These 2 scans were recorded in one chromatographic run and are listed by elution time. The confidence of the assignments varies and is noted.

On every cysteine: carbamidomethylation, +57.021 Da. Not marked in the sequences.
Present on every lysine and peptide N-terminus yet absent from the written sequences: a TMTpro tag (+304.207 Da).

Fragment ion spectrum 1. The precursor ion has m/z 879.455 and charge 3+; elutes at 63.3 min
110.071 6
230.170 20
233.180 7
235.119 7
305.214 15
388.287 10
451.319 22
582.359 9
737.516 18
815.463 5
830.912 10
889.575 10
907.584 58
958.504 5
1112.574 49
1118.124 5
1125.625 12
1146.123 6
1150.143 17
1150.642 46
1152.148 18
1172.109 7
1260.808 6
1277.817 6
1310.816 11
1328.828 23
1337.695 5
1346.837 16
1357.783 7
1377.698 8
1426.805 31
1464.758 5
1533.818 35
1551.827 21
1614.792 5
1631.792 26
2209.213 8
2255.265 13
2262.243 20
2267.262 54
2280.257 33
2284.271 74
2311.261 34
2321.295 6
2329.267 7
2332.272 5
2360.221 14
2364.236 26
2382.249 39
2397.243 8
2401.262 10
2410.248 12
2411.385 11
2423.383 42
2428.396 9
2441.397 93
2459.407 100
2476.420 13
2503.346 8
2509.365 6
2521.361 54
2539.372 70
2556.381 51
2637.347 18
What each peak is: 305.214 [whole tag], 451.319 [y1], 582.359 [y2], 737.516 [b1], 907.584 [b3-H3PO4], 958.504 [y6], 1112.574 [y8], 1337.695 [y10-H3PO4], 1357.783 [b6], 1426.805 [b7-H3PO4], 1533.818 [y12-H3PO4], 1631.792 [y12]
Match: KST(ph)PVRS(ph)PGGSTMMK 90%; or KS(ph)TPVRS(ph)PGGSTMMK 10%
Protein match: Paralemmin-1 (Palm, Q920Q0); Organism: Rattus norvegicus

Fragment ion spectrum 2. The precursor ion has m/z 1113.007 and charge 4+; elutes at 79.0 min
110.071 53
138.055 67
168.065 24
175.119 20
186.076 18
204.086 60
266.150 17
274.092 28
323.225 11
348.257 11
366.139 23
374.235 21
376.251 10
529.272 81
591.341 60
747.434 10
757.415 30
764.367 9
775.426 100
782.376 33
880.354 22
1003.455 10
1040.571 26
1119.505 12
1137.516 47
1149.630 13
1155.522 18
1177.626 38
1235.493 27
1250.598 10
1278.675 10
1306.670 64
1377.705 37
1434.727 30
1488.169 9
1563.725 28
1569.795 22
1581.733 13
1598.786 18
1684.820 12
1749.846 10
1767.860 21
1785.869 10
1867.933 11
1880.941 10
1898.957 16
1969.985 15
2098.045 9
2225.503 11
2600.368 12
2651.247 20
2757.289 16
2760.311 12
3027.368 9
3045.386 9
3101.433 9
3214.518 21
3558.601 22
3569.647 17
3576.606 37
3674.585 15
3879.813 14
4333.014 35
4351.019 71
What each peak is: 110.071 [Imm-H], 175.119 [y1], 266.150 [internal-PPA], 348.257 [a1], 376.251 [b1], 529.272 [y4], 591.341 [b3], 747.434 [a5], 757.415 [b5-H2O], 775.426 [b5], 782.376 [y7-H3PO4], 880.354 [y7], 1040.571 [b8], 1137.516 [y10-H3PO4], 1149.630 [a9], 1177.626 [b9], 1235.493 [y10], 1250.598 [y11-H3PO4], 1278.675 [a10], 1306.670 [b10], 1377.705 [b11], 1434.727 [b12], 1563.725 [y14-H3PO4], 1684.820 [b14], 1767.860 [b15-H2O], 1785.869 [b15], 1880.941 [b16-H2O], 1898.957 [b16], 1969.985 [b17], 2098.045 [b18], 2651.247 [b23], 3045.386 [y28-H3PO4], 3101.433 [b27], 3214.518 [b28], 3569.647 [b31], 3576.606 [y33-H3PO4], 3674.585 [y33]
Match: ASQPSPPAHEAGYSTLAQSYTSDHPSELPEEPSS(ph)PQER 80%; or ASQPSPPAHEAGYSTLAQSYTSDHPSELPEEPS(ph)SPQER 15%
Protein match: Microtubule-associated protein 2 (Map2, P15146); Organism: Rattus norvegicus

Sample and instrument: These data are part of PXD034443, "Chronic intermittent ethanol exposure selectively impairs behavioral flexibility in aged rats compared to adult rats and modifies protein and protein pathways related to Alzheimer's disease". Sample from Rattus norvegicus. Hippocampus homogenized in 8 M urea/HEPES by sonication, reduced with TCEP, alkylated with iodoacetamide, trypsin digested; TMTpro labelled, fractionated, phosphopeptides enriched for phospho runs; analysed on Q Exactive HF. Recorded for this sample: material: hippocampus; time: aged (70 weeks old at start); extract: phosphopeptide enrichment; tmt mix: ethanol gavage and water gavage rats; fraction: 4. The proteins underwent trypsin digestion. Analysis was carried out on Q Exactive HF.